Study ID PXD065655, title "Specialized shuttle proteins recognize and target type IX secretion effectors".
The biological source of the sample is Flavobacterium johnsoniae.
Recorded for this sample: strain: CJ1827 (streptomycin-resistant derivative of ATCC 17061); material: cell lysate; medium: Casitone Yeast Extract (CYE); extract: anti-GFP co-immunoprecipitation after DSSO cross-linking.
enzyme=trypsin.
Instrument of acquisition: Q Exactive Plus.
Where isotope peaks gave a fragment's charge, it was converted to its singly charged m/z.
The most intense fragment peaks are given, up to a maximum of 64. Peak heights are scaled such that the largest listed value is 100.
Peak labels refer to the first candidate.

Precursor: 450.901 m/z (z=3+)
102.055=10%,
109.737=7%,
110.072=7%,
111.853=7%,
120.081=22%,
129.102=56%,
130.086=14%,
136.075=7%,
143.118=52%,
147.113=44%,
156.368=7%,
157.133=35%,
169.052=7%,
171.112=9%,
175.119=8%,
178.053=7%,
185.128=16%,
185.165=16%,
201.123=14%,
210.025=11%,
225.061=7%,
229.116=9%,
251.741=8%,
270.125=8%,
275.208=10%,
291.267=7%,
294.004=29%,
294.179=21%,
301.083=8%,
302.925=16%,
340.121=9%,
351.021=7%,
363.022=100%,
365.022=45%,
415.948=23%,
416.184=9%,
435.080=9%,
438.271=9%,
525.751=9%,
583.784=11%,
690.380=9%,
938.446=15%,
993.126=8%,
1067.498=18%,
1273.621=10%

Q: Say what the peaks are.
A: E immonium (102.06) | y1-H2O (129.10) | y1-NH3 (130.09) | Y immonium (136.08) | y1 (147.11) | a2 (157.13) | b2 (185.13) | y2 (275.21) | y3 (438.27) | y9^2+ (583.78) | y7 (938.45) | y8 (1067.50)

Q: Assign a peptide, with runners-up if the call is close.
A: {"IAVEENQEYKK": "99%"}

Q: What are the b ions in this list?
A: b2.

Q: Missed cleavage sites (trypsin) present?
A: The count is 1, after K10.

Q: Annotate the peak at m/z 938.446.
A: m/z 938.446, ion y7, the last 7 residues (ENQEYKK), charge 1+.

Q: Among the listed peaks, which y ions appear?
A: y1, y2, y3, y7, y8 and y9.